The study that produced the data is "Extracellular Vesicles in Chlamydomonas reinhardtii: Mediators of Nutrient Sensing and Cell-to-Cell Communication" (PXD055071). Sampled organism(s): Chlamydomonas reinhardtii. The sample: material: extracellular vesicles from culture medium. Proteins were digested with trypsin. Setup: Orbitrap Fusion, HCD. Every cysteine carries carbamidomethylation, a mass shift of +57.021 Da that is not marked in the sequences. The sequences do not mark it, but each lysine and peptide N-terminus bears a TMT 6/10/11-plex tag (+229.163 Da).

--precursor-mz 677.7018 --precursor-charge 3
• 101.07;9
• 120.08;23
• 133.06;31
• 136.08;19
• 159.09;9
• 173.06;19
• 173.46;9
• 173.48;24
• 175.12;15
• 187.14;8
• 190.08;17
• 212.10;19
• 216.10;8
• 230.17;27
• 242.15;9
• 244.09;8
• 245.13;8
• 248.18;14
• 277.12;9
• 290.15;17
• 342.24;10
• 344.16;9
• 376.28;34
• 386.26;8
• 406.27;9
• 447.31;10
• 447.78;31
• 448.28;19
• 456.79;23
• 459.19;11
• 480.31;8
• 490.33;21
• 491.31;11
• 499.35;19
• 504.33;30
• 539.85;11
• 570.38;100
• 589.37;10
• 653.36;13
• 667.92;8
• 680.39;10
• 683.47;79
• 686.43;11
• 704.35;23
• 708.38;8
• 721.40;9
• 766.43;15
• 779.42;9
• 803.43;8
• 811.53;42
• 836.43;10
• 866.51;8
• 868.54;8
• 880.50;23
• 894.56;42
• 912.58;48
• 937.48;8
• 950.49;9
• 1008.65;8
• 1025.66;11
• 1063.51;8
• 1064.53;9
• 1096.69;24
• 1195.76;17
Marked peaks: 101.07 is imm(Q), 133.06 is y1, 173.06 is y2-17, 190.08 is y2, 216.10 is internal-TN, 230.17 is cleaved tag, 242.15 is internal-LQ, 244.09 is internal-QD, 277.12 is y3, 344.16 is internal-TNQ, 386.26 is b2, 459.19 is internal-TNQD, 499.35 is b3, 570.38 is b4, 683.47 is b5, 811.53 is b6, 894.56 is b7-18, 912.58 is b7, 1025.66 is b8, 1096.69 is b9, 1195.76 is b10
Suggested sequence: GVLALQTIAVTNQDTSGN
Confidence: 99%
Molecular formula: C83[13C]4H148N23[15N]O31; Calculated mass: 2030.0847 Da; Intensity explained: 48%; Bonds covered: 12 of 17; Protein: Uncharacterized protein (CHLRE_07g321400v5, A0A2K3DJ22); Residues: 477-494; Species: Chlamydomonas reinhardtii; Measured neutral mass: 2030.084 Da; Specificity: one end was not made by the enzyme